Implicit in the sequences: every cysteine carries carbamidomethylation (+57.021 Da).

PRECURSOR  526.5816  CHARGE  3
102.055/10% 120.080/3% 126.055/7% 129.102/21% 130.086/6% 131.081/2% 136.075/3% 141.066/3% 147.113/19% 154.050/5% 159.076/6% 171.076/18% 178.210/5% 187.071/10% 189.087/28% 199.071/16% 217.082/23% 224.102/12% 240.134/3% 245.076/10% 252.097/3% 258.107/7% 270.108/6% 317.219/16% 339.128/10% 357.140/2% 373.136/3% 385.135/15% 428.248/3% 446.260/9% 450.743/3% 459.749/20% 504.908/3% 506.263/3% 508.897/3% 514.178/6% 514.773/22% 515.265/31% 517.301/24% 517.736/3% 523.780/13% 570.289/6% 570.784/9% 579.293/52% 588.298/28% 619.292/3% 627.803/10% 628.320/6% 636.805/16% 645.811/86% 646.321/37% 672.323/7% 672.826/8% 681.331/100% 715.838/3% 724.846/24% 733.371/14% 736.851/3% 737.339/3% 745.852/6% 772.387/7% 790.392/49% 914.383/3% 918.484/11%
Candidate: ESADEQKGSEAEGLK 0.99
Mods: none
Matched intensity: 86%
Order not fixed by the main ion series: S9-E10, G13-L14
Labelled peaks:
102.055/10% [a1] 120.080/3% [none] 126.055/7% [none] 129.102/21% [y1-18] 130.086/6% [y1-17] 131.081/2% [int(SA-28)] 136.075/3% [none] 141.066/3% [int(SA-18)] 147.113/19% [y1] 154.050/5% [none] 159.076/6% [int(SA)] 171.076/18% [none] 178.210/5% [none] 187.071/10% [int(AD)] 189.087/28% [a2] 199.071/16% [b2-18] 217.082/23% [b2] 224.102/12% [none] 240.134/3% [none] 245.076/10% [int(DE)] 252.097/3% [none] 258.107/7% [int(EQ)] 270.108/6% [b3-18] 317.219/16% [y3] 339.128/10% [none] 357.140/2% [none] 373.136/3% [int(DEQ)] 385.135/15% [b4-18] 428.248/3% [y4-18] 446.260/9% [y4] 450.743/3% [y9-18^2+] 459.749/20% [y9^2+] 504.908/3% [none] 506.263/3% [none] 508.897/3% [none] 514.178/6% [b5-18] 514.773/22% [y10-18^2+] 515.265/31% [y10-17^2+] 517.301/24% [y5] 517.736/3% [none] 523.780/13% [y10^2+] 570.289/6% [none] 570.784/9% [none] 579.293/52% [y11-18^2+] 588.298/28% [y11^2+] 619.292/3% [none] 627.803/10% [none] 628.320/6% [none] 636.805/16% [y12-18^2+] 645.811/86% [y12^2+] 646.321/37% [y12^2+ M+1] 672.323/7% [y13-18^2+] 672.826/8% [y13-18^2+ M+1] 681.331/100% [y13^2+] 715.838/3% [y14-18^2+] 724.846/24% [y14^2+] 733.371/14% [y7] 736.851/3% [none] 737.339/3% [none] 745.852/6% [none] 772.387/7% [y8-18] 790.392/49% [y8] 914.383/3% [b9-18] 918.484/11% [y9]

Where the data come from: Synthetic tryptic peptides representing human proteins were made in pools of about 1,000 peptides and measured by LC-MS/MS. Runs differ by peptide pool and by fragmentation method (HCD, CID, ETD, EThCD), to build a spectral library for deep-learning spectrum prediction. Sample conditions: run type: standard; material: synthetic tryptic peptide pool. Spectra were recorded on Orbitrap Fusion ETD using HCD fragmentation. The peptides are synthetic standards.